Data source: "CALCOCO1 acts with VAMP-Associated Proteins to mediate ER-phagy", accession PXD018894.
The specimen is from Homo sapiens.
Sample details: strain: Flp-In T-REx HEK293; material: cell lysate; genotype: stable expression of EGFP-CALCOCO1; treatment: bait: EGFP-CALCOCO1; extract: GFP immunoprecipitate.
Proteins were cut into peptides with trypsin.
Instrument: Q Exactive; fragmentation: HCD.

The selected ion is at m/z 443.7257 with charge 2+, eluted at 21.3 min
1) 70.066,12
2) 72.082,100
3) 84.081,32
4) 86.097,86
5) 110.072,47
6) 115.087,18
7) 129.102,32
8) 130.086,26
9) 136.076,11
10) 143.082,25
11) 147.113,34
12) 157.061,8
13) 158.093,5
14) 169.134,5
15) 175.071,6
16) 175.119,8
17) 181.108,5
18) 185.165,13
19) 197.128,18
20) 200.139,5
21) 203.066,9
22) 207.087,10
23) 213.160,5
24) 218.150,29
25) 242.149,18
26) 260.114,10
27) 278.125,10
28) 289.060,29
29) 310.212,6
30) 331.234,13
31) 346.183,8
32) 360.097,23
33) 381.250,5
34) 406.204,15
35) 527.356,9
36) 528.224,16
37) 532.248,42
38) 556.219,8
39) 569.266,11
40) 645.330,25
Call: HC[Trioxidation]APVLAK (90%)
PTMs: trioxidation on C2
Monoisotopic mass: 885.4378 Da
Precursor error: -1.1 ppm
Matched intensity: 69%
Protein: Transcription initiation factor TFIID subunit 6 (TAF6, P49848)
Protein positions: 430-437
Ion assignments: 70.066 (imm(P)), 72.082 (imm(V)), 84.081 (imm(K-NH3)), 86.097 (imm(L/I)), 110.072 (imm(H)), 129.102 (y1-H2O), 130.086 (y1-NH3), 147.113 (y1), 169.134 (int(PV-CO)), 185.165 (int(VL-CO)), 197.128 (int(PV)), 200.139 (y2-H2O), 213.160 (int(VL)), 218.150 (y2), 289.060 (b2), 310.212 (int(PVL)), 331.234 (y3), 360.097 (b3), 381.250 (int(APVL)), 527.356 (y5), 528.224 (a5), 556.219 (b5)